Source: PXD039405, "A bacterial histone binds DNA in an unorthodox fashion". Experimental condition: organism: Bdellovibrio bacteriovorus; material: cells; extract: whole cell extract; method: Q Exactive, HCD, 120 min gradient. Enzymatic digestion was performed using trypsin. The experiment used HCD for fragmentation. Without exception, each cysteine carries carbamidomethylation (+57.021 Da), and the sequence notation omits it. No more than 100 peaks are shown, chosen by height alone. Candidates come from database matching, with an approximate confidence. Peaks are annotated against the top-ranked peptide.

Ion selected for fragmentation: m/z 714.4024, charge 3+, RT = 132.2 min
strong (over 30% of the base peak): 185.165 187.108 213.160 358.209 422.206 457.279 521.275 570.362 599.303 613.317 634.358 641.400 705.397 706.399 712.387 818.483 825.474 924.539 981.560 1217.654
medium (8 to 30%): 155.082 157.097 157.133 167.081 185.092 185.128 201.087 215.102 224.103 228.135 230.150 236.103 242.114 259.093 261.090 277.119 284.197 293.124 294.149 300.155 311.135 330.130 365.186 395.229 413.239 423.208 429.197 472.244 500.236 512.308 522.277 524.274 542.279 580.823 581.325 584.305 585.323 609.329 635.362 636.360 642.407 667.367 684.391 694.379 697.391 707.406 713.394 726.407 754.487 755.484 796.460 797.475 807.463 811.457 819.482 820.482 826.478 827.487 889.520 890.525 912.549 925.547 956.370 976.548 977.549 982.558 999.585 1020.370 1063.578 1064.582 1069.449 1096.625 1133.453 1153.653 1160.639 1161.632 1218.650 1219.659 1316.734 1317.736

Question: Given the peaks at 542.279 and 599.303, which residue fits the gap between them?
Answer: The observed gap, 57.024, agrees with the residue mass of glycine (G), 57.021.

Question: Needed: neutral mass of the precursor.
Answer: From (m/z − 1.00728) × 3 we get 2140.185 Da.

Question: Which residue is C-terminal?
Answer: Lysine (K)

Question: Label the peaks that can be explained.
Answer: GP internal 155.08 | VG internal 157.10 | AL-CO internal 157.13 | PS-H2O internal 167.08 | PS internal 185.09 | AL internal 185.13 | a2 185.17 | AE internal 201.09 | b2 213.16 | GPS-H2O internal 224.10 | VGA internal 228.14 | y2-CH4SO 230.15 | GPS internal 242.11 | EE internal 259.09 | y2-NH3 277.12 | b3 284.20 | y2 294.15 | VAE internal 300.16 | AEE internal 330.13 | y4-CH4SO 358.21 | y3 365.19 | b4-H2O 395.23 | b4 413.24 | y4 422.21 | y4 M+1 423.21 | VAEE internal 429.20 | y5-CH4SO 457.28 | y5 521.28 | y5 M+1 522.28 | b5-H2O 524.27 | b5 542.28 | y6-CH4SO 570.36 | y12²⁺ 580.82 | y12²⁺ M+1 581.33 | b6 599.30 | y13²⁺ 609.33 | y6 634.36 | y6 M+1 635.36 | y6 M+2 636.36 | y7-CH4SO 641.40 | y7-CH4SO M+1 642.41 | a7 684.39 | b7-H2O 694.38 | y7 705.40 | y7 M+1 706.40 | y7 M+2 707.41 | b7 712.39 | b7 M+1 713.39 | a8 797.48 | b8-H2O 807.46 | y8 818.48 | y8 M+1 819.48 | y8 M+2 820.48 | b8 825.47 | b8 M+1 826.48 | b8 M+2 827.49 | y9 889.52 | y9 M+1 890.53 | y10-CH4SO 912.55 | b9 924.54 | b9 M+1 925.55 | y10 976.55 | y10 M+1 977.55 | b10 981.56 | b10 M+1 982.56 | y11-CH4SO 999.59 | y11 1063.58 | y11 M+1 1064.58 | y13-CH4SO 1153.65 | y12 1160.64 | y13 1217.65 | y13 M+1 1218.65 | y13 M+2 1219.66 | y14 1316.73 | y14 M+1 1317.74

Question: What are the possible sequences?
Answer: LVAEEGLLVGPSSALALVGAM(+15.99)K
Est. probability: 0.99